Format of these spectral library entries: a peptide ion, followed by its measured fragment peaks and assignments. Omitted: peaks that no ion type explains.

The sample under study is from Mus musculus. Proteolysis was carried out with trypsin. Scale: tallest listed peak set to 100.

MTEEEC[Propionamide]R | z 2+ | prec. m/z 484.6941
[102.055,8] [E immonium]
[104.053,56] [M immonium]
[112.087,5] [R-NH3 immonium]
[158.092,5] [y1-NH3]
[175.119,27] [y1]
[203.102,10] [int(TE-CO)]
[205.100,41] [a2]
[213.086,8] [int(TE-H2O)]
[215.085,15] [b2-H2O]
[231.097,9] [int(TE)]
[233.095,16] [b2]
[332.138,8] [y2-NH3]
[344.128,6] [b3-H2O]
[349.164,33] [y2]
[478.208,28] [y3]
[589.240,6] [y4-H2O]
[607.250,55] [y4]
[718.278,14] [y5-H2O]
[736.292,100] [y5]
[819.326,8] [y6-H2O]
[837.340,83] [y6]
How sure: good